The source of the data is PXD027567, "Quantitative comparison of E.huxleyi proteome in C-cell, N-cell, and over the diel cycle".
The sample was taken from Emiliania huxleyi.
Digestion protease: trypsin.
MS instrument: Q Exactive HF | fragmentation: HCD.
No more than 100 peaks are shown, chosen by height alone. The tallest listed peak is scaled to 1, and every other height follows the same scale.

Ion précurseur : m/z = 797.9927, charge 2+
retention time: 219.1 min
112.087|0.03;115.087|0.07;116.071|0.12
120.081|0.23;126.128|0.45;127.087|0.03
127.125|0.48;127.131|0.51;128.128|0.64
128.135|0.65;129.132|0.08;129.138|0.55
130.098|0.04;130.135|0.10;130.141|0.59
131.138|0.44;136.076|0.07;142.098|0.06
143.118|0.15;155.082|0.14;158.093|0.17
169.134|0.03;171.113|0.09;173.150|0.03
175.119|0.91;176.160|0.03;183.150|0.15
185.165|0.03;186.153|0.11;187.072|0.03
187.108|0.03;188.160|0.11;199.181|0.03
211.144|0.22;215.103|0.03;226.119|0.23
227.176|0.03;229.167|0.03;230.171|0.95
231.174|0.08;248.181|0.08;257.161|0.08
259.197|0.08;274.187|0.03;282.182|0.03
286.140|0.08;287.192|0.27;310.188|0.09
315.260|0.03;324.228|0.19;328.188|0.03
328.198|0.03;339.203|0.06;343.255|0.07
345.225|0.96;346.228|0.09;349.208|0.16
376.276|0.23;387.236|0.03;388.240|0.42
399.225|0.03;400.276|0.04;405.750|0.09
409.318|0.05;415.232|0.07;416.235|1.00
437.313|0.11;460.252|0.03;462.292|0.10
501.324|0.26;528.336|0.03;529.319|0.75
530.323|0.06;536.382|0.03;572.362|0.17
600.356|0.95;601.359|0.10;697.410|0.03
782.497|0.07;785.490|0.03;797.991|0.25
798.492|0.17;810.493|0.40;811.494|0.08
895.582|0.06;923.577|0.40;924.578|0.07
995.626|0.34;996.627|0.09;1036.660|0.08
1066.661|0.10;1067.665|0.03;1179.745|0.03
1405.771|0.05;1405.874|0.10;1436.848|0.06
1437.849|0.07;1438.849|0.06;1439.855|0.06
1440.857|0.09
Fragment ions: y1 +R 175.119; y2 +V 274.187; y3 +A 345.225; y4 +D 460.252; y7 +LIV 785.490; y9 +PL 995.626; y10 +A 1066.661; y11 +L 1179.745; b1 +[TMT6plex]-G 287.192; b2 +E 416.235; b3 +L 529.319; b4 +A 600.356; b5 +P 697.410; b6 +L 810.493; b7 +L 923.577; b8 +I 1036.660; y1-NH3 158.093; y2-NH3 257.161; y3-NH3 328.198; a1 259.197; a2 388.240; a3 501.324; a4 572.362; a6 782.497; a7 895.582; p++ 797.991; internal AV-CO 143.118; internal AV 171.113; internal PL-CO 183.150; internal DA 187.072; internal VD-CO 187.108; internal LL-CO 199.181; internal PL 211.144; internal VD 215.103; internal LL 227.176; internal LAP 282.182; internal VDA 286.140; internal PLL 324.228; internal IVD 328.188; internal IVDA 399.225; internal PLLI 437.313; internal PLLIV 536.382; immonium R-NH3 112.087; tag ion 230.171; reporter ion 126.128; reporter ion 127.125; reporter ion 127.131; reporter ion 128.128; reporter ion 128.135; reporter ion 129.132; reporter ion 129.138; reporter ion 130.135; reporter ion 130.141; reporter ion 131.138; tag ion isotope 231.174; y3 isotope 346.228; b3 isotope 530.323; b4 isotope 601.359; p++ isotope 798.492; b6 isotope 811.494; b7 isotope 924.578; y9 isotope 996.627; y10 isotope 1067.665
Possible peptides: {"[TMT6plex]-GELAPLLIVDAVR": "secure, 99%"}
Modifications: a TMT 6/10/11-plex tag on the N-terminus | Calculated monoisotopic mass: 1593.9657 Da | Mass error: +3.2 ppm | Matched intensity: 84% | Backbone bonds with an ion: 12 of 12 | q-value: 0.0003 | Species: Emiliania huxleyi | Measured neutral mass: 1593.971 Da | Order taken from the database: none